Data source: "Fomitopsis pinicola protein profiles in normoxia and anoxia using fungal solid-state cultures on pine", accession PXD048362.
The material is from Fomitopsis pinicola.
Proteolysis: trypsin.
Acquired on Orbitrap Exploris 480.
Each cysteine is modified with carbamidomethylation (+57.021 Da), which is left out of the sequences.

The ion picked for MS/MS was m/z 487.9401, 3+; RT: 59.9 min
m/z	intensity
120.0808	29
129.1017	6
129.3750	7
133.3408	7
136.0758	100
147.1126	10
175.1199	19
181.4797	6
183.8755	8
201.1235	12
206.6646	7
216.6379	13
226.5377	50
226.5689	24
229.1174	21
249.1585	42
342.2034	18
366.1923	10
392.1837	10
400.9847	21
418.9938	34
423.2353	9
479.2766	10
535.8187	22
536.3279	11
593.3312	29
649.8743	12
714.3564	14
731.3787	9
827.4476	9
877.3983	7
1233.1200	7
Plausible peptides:
1. YLDLIISPDTRR | 0.99
Modified residues: none | Elemental formula: C65H108N18O20 | Theoretical neutral mass: 1460.7987 Da | Explained intensity: 58% | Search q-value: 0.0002 | From protein: Lysine--tRNA ligase (FOMPIDRAFT_1025114, S8DX32) | Protein positions: 222-233 | Residues the ladder does not order: S7-D9, T10-R11
Peaks accounted for:
120.0808	29	?
129.1017	6	?
129.3750	7	?
133.3408	7	?
136.0758	100	imm. Y
147.1126	10	?
175.1199	19	y1
181.4797	6	?
183.8755	8	?
201.1235	12	IS internal
206.6646	7	?
216.6379	13	y3++
226.5377	50	?
226.5689	24	?
229.1174	21	LD internal
249.1585	42	a2
342.2034	18	LDL internal
366.1923	10	y6++
392.1837	10	b3
400.9847	21	?
418.9938	34	?
423.2353	9	?
479.2766	10	y8++
535.8187	22	y9++
536.3279	11	?
593.3312	29	y10++
649.8743	12	y11++
714.3564	14	y6-NH3
731.3787	9	y6
827.4476	9	?
877.3983	7	?
1233.1200	7	?